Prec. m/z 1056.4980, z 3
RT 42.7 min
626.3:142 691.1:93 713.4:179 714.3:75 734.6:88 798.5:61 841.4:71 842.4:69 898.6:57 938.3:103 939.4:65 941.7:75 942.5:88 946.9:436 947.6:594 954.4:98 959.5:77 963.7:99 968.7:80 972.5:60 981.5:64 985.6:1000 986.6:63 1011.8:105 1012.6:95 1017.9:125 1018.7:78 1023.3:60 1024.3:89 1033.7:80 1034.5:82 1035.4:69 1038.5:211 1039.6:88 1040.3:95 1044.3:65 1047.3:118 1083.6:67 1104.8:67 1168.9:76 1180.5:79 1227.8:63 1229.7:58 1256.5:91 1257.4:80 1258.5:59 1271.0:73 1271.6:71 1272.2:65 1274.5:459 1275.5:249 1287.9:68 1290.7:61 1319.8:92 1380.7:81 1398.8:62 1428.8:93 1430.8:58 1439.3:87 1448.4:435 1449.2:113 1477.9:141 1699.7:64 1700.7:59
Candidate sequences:
* GESSVQNEQEGEPSLQ[Deamidated]SPSLELQSPAWPR (tentative, 40%)
* GESSVQNEQ[Deamidated]EGEPSLQSPSLELQSPAWPR (doubtful, 15%)
* GESSVQN[Deamidated]EQEGEPSLQSPSLELQSPAWPR (doubtful, 10%)
* GESSVQNEQEGEPSLQSPSLELQSPAWPR at M+1 (doubtful, 10%)
* none of these (doubtful, 25%)
Neutral mass: 3166.472 Da
Ions assigned (first sequence):
y5	626.3
y12^2	691.1
y6	713.4
y6 iso1	714.3
y13^2	734.6
y7	841.4
y17^2	947.6
y8	954.4
b9	959.5
y18^2	1011.8
y19^2	1040.3
y9	1083.6
b12-H2O	1256.5
b12-H2O iso1	1257.4
b24^2	1271.6
b12	1274.5
b12 iso1	1275.5
y23^2	1290.7
y12	1380.7

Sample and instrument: Recorded for this sample: run type: standard; material: synthetic tryptic peptide pool. Instrument: Orbitrap Fusion ETD; fragmentation: CID. The fragment scans are low resolution (about ±0.5 m/z). Material: synthetic peptides.